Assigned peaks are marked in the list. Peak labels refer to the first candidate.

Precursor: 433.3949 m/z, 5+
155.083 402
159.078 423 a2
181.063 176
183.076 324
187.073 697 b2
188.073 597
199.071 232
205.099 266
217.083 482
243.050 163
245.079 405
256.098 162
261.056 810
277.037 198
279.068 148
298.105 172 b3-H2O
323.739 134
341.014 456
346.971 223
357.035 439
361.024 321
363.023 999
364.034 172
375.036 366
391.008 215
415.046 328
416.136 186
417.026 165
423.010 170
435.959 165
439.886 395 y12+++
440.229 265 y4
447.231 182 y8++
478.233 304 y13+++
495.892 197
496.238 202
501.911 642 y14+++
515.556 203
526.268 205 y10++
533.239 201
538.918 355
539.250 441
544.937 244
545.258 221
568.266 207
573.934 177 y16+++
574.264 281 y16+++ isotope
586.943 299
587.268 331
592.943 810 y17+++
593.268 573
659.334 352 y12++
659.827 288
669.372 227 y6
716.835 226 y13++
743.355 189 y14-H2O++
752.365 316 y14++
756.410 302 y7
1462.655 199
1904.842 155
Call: ADEAGSEADHEGTHSTKRGHA (high)
Modifications: none; Bond coverage: 11 of 20; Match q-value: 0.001; Protein: Fibrinogen alpha chain (FGA, P02671); Species: Homo sapiens; Order not fixed by the main ion series: A1-D2, E3-A4, S6-E7, H10-E11, G12-T13, T16-K17, R18-A21

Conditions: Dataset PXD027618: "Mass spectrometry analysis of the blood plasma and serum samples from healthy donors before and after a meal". The sample is from Homo sapiens. Sample details: material: blood serum; clinical group: healthy; extract: endogenous peptides (below 10 kDa ultrafiltrate, C18 desalted). No protease step here; the peptides were measured undigested. Instrument = Q Exactive HF.